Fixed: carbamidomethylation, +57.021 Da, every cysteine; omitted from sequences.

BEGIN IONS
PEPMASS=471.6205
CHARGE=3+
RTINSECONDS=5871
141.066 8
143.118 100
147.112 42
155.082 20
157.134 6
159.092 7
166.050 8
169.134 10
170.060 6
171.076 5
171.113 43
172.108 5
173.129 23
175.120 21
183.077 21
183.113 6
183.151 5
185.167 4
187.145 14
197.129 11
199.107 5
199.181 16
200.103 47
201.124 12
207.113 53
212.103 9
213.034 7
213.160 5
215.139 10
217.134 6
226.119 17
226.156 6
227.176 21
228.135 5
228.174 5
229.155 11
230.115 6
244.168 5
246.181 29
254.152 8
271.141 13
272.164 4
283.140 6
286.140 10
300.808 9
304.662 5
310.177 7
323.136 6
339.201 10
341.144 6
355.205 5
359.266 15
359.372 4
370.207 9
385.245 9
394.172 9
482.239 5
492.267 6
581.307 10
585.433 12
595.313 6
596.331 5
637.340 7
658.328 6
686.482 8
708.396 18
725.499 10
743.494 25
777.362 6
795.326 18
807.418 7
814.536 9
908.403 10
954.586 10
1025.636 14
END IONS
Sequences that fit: {"AVAQAGTAGTLLIVK": "99%"}
Formula: C63H113N17O19
Calculated monoisotopic mass: 1411.8399 Da
Error: -0.1 ppm
Share of listed intensity explained: 40%
Backbone bonds with an ion: 9 of 14
Protein's organism: Rattus norvegicus
Observed mass: 1411.840 Da
Annotation:
* 143.118 = a2
* 147.112 = y1
* 171.113 = b2
* 212.103 = AGT-H2O internal
* 229.155 = y2-NH3
* 230.115 = AGT internal
* 246.181 = y2
* 271.141 = AQA internal
* 359.266 = y3
* 370.207 = b4
* 385.245 = GTLL internal
* 581.307 = b7-H2O
* 585.433 = y5
* 686.482 = y6
* 725.499 = y7-H2O
* 743.494 = y7
* 814.536 = y8
* 954.586 = y10-H2O
* 1025.636 = y11-H2O

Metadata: This sample is of Rattus norvegicus origin. Conditions of this sample: strain: Sprague-Dawley; material: liver; treatment: none (standard diet alone); dose: 0 mg/kg body weight; medium: standard diet; time: 12 weeks. Protease used: trypsin. The fragmentation method was HCD, and the measurements were made on Q Exactive.